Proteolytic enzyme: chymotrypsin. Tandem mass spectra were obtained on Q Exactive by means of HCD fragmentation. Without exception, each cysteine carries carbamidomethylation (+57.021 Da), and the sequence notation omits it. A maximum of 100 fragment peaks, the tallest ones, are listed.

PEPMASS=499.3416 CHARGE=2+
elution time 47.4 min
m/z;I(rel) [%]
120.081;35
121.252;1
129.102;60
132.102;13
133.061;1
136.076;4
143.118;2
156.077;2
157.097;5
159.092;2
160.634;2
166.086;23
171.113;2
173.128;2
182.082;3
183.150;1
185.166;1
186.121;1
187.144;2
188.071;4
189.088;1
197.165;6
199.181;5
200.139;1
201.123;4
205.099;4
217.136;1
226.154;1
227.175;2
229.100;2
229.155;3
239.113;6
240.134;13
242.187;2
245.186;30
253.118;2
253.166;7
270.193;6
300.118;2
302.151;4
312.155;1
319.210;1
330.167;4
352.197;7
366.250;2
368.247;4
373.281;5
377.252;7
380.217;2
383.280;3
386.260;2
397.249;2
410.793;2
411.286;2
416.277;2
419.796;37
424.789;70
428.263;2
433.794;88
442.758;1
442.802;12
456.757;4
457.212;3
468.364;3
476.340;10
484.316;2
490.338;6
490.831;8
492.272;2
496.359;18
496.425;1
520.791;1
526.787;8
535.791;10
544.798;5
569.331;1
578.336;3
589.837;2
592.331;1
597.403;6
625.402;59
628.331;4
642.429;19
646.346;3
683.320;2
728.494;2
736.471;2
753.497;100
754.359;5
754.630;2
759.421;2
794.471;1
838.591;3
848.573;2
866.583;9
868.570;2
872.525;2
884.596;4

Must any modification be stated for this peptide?
No.

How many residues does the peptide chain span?
Its length is 8 residues.

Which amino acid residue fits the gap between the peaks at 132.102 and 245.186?
The peaks are 113.084 apart, matching leucine or isoleucine (L/I) with residue mass 113.084.

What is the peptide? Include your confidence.
IRLLEKLL (0.99)

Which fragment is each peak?
132.102 y1, 227.175 y2-H2O, 242.187 internal-KL, 245.186 y2, 253.166 b2-NH3, 270.193 b2, 366.250 b3-NH3, 368.247 b6-H2O++, 373.281 y3, 377.252 b6++, 383.280 b3, 424.789 b7-H2O++, 433.794 b7++, 442.802 y7++, 468.364 a4, 484.316 y4-H2O, 490.338 parent-H2O++, 490.831 parent-NH3++, 496.359 b4, 597.403 y5-H2O, 625.402 b5, 728.494 y6, 736.471 b6-NH3, 753.497 b6, 838.591 a7, 848.573 b7-H2O, 866.583 b7, 884.596 y7